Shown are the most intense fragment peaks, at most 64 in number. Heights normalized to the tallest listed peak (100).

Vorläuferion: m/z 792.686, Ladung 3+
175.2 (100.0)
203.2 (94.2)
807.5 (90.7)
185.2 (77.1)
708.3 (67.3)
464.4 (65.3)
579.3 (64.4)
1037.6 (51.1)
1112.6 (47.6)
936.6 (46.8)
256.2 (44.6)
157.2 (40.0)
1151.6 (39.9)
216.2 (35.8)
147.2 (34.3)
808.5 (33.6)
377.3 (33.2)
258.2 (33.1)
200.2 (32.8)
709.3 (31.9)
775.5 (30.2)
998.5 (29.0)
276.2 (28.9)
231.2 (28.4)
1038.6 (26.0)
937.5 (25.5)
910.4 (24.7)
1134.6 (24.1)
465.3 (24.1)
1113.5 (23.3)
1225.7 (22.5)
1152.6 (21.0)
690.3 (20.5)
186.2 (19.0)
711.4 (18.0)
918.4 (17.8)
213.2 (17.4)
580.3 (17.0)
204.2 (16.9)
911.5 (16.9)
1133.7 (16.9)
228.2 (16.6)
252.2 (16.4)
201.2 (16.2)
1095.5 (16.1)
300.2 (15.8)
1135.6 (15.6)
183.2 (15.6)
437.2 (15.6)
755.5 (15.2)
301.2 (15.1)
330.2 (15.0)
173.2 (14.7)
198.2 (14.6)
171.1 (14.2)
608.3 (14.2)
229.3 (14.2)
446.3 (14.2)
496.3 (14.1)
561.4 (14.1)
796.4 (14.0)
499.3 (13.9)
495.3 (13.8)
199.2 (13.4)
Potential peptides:
1) TTAQSEHNENLNTEVEDSTEK | 99%
Modified residues: none
Cleavages seen: 14 of 20
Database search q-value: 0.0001
Taxon: Apis mellifera
Precursor neutral mass: 2375.036 Da
Interpreted peaks:
y1: 147.2
y2: 276.2
y3: 377.3
y4: 464.4
y5: 579.3
y6: 708.3
y7: 807.5
y8: 936.6
y9: 1037.6
y10: 1151.6
b2: 203.2
b7: 755.5
b9: 998.5
b10: 1112.6
b11: 1225.7
y4-H2O: 446.3
y5-H2O: 561.4
y10-NH3: 1134.6
b2-H2O: 185.2
b3-H2O: 256.2
b10-NH3: 1095.5
a2: 175.2
y12++ or y6-H2O: 690.3
y4 iso1: 465.3
y5 iso1: 580.3
y6 iso1: 709.3
y7 iso1: 808.5
y8 iso1: 937.5
y9 iso1: 1038.6
b10 iso1: 1113.5
y10-NH3 iso1: 1135.6
y10 iso1: 1152.6

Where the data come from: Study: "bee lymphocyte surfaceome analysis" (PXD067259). Material from Apis mellifera was analysed. Sample details: material: hemocytes; extract: cell-surface tryptic shaving peptides. Digest: trypsin. Acquisition details: instrument Orbitrap Exploris 240, fragmentation HCD. Fragments were measured at unit resolution, so match them within 0.5 m/z.